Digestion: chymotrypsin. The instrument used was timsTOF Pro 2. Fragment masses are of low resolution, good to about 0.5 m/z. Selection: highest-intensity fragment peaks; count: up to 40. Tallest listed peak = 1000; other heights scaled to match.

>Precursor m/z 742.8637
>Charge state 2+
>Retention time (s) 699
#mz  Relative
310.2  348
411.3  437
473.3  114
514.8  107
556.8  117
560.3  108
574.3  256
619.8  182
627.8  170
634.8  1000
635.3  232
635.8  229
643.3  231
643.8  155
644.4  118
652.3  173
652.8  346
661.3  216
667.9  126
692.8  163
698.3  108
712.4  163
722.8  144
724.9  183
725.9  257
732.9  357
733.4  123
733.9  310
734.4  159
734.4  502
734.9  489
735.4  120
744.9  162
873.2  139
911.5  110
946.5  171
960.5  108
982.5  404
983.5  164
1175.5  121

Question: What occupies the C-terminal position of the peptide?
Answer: Tyrosine, i.e. Y.

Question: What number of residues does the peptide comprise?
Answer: It has 14 residues.

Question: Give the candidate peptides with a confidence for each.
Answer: TDTGKASGNLETKY
Probability: 0.99

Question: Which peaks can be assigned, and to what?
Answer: 310.2 -> y2, 411.3 -> y3, 911.5 -> y8, 982.5 -> y9, 634.8 -> y12(2+), 692.8 -> y13(2+), 574.3 -> b6, 661.3 -> b7, 473.3 -> b10(2+), 1175.5 -> b12, 652.3 -> b13(2+), 643.3 -> b7-18, 983.5 -> y9 iso1

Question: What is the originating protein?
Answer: Non-selective voltage-gated ion channel VDAC3 (VDAC3, Q9Y277), residues 49 to 62.

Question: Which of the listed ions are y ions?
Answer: y2, y3, y8, y9, y12 and y13.

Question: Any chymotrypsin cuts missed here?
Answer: Yes, 1: after L10.

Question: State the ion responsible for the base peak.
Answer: m/z 634.8 is labelled y12(2+), which refers to the last 12 residues (TGKASGNLETKY), charge 2+.